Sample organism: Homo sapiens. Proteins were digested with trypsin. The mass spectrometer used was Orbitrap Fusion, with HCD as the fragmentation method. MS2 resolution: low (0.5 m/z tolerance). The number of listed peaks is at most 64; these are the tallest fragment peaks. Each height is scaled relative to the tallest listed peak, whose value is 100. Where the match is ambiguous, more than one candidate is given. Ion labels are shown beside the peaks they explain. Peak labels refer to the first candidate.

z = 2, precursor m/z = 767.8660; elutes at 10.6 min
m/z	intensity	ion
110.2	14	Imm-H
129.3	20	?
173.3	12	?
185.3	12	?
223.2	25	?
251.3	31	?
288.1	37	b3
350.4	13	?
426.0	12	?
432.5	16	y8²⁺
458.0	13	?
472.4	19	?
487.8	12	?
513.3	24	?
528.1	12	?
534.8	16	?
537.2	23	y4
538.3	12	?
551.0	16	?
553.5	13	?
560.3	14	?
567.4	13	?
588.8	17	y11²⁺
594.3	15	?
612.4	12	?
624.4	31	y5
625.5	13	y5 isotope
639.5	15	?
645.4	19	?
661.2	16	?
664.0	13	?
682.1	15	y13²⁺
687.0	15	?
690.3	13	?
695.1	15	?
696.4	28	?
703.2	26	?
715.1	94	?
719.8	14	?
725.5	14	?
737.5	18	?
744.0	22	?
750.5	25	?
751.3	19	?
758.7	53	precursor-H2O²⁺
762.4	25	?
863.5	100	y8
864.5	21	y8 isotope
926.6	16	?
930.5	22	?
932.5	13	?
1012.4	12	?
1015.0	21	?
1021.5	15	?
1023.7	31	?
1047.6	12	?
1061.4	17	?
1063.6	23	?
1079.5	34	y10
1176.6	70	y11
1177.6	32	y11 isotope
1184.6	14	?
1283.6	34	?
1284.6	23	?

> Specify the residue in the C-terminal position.
R = arginine.

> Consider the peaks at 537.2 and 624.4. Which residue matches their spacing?
Difference 87.2, in line with serine (S) (residue mass 87.0).

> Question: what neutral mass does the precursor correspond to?
Computed: 1533.717 Da. Method: (m/z − 1.00728) × 2.

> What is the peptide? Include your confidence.
TADAPSEPAASPHQR
How sure: secure, 99%
Alternative assignments: none

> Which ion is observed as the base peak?
Identity of m/z 863.5: y8 - the last 8 residues (PAASPHQR), charge 1+.

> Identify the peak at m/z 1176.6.
Peak at m/z 1176.6, assigned y11: the last 11 residues (PSEPAASPHQR), charge 1+.

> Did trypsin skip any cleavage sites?
None were missed.

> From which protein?
Protein FAM171A1 (FAM171A1, Q5VUB5), residues 839 to 853.